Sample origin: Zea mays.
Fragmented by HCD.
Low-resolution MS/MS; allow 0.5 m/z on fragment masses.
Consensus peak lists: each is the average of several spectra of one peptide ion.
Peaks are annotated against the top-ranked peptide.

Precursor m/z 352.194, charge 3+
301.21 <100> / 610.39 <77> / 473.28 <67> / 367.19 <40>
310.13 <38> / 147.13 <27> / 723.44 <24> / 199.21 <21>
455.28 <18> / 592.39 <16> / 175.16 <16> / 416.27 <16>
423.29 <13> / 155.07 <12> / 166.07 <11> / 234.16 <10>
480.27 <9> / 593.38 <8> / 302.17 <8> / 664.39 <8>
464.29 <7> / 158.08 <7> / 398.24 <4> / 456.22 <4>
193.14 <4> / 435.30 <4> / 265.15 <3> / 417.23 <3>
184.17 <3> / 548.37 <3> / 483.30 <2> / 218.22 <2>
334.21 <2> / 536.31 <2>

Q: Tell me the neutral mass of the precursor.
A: Evaluating 3 × (m/z − 1.00728) gives 1053.560 Da.

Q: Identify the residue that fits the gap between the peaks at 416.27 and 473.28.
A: gap=57.01; residue=glycine (G); residue mass=57.02

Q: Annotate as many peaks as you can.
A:
147.13	y1
301.21	y3
416.27	y4
473.28	y5
610.39	y6
723.44	y7
398.24	y4-H2O
417.23	y4 M+1

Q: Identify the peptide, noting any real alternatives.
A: FAIIHGDGPK
Assignment confidence: high

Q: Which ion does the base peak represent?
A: The peak at m/z 301.21 is the ion y3, which here means the last 3 residues (GPK), charge 1+.